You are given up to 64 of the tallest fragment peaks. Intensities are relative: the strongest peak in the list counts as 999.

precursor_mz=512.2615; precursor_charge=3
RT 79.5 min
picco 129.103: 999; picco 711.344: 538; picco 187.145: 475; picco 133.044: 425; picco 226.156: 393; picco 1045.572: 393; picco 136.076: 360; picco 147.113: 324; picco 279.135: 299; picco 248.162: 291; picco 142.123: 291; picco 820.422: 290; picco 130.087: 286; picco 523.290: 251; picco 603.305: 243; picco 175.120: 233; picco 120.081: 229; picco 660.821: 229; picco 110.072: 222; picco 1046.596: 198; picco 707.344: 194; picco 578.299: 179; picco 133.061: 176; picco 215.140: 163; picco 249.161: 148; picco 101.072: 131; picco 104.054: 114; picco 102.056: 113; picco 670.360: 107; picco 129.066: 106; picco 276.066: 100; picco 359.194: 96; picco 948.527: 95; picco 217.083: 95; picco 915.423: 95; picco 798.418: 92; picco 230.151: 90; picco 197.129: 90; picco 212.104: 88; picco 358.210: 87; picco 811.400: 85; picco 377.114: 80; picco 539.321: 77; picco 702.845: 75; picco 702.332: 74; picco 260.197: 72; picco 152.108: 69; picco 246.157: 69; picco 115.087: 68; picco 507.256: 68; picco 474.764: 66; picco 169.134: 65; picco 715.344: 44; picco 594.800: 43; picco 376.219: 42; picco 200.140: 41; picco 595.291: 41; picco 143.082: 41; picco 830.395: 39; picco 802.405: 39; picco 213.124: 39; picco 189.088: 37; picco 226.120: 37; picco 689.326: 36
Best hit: ITDC(cam)PKLEAMQTK
How sure: 0.99
Mods: carbamidomethylation on C4 | Calculated mass: 1533.7531 Da | Mass error: +6.2 ppm | Source protein: Probable ATP-dependent RNA helicase DDX41 (DDX41, Q9UJV9) | Location: 592-604 | Order not shown by the fragments: none
Annotation: 129.103 = y1-H2O, 711.344 = y12 2+, 187.145 = a2, 133.044 = imm(C(cam)), 226.156 = int. PK, 1045.572 = y9, 147.113 = y1, 248.162 = y2, 820.422 = y7, 130.087 = y1-NH3, 523.290 = y9 2+, 603.305 = y10 2+, 660.821 = y11 2+, 707.344 = y6, 578.299 = y5, 215.140 = b2, 101.072 = imm(Q), 104.054 = imm(M), 102.056 = imm(E), 670.360 = int. PKLEAM, 276.066 = int. DC(cam), 359.194 = y3-NH3, 948.527 = y8, 217.083 = int. TD, 230.151 = y2-H2O, 197.129 = b2-H2O, 358.210 = y3-H2O, 811.400 = b7-NH3, 377.114 = int. TDC(cam), 539.321 = int. PKLEA, 702.332 = y12-H2O 2+, 507.256 = y4, 474.764 = y8 2+, 715.344 = b6, 594.800 = y10-NH3 2+, 376.219 = y3, 802.405 = y7-H2O, 189.088 = int. TD-CO, 689.326 = y6-H2O

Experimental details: Taxon: Homo sapiens. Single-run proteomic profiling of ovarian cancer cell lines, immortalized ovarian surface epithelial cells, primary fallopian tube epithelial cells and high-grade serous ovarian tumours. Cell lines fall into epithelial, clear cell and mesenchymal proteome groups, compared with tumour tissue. Conditions of this sample: material: cell line; strain: IOSE397. Enzyme used for proteolysis: trypsin. Method used for fragmentation: HCD.